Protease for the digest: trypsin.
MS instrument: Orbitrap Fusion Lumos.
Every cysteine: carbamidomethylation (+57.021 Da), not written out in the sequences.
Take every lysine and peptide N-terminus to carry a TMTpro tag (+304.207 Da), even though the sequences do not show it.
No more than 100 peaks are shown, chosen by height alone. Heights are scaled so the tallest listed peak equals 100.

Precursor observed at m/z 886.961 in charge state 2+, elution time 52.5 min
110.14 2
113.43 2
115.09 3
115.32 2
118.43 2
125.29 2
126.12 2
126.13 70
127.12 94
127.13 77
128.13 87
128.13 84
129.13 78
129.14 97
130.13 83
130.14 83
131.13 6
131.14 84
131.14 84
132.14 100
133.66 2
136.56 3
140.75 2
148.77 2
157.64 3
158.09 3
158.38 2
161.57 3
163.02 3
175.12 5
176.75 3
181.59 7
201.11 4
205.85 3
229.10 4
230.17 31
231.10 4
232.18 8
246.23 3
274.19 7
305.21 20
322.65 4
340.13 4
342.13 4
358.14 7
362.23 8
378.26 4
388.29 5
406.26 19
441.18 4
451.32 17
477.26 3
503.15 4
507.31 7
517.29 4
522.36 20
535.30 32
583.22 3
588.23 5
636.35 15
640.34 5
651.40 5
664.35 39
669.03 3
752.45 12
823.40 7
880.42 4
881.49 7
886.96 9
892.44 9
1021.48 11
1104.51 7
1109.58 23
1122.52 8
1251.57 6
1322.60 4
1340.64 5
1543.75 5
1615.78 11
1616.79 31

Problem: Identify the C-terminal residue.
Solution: Lysine, K.

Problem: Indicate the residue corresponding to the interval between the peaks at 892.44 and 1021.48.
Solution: With a residue mass of 129.04, glutamate (E) matches the gap of 129.04.

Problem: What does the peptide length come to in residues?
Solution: Residue count: 10.

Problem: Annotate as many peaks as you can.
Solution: 126.12 (tag reporter) | 126.13 (tag reporter) | 127.12 (tag reporter) | 127.13 (tag reporter) | 128.13 (tag reporter) | 128.13 (tag reporter) | 129.13 (tag reporter) | 129.14 (tag reporter) | 130.13 (tag reporter) | 130.14 (tag reporter) | 131.13 (tag reporter) | 131.14 (tag reporter) | 131.14 (tag reporter) | 132.14 (tag reporter) | 201.11 (internal PM-CO) | 229.10 (internal PM) | 231.10 (internal ET) | 305.21 (intact tag) | 340.13 (internal EPM-H2O) | 358.14 (internal EPM) | 378.26 (a1) | 406.26 (b1) | 451.32 (y1) | 507.31 (a2) | 517.29 (b2-H2O) | 522.36 (y2) | 535.30 (b2) | 588.23 (internal PMETE) | 636.35 (a3) | 651.40 (y3) | 664.35 (b3) | 752.45 (y4) | 881.49 (y5) | 886.96 (precursor++) | 892.44 (b5) | 1021.48 (b6) | 1104.51 (b7-H2O) | 1109.58 (y7) | 1122.52 (b7) | 1251.57 (b8) | 1322.60 (b9)

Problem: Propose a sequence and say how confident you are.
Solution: TEEPMETEAK, 0.99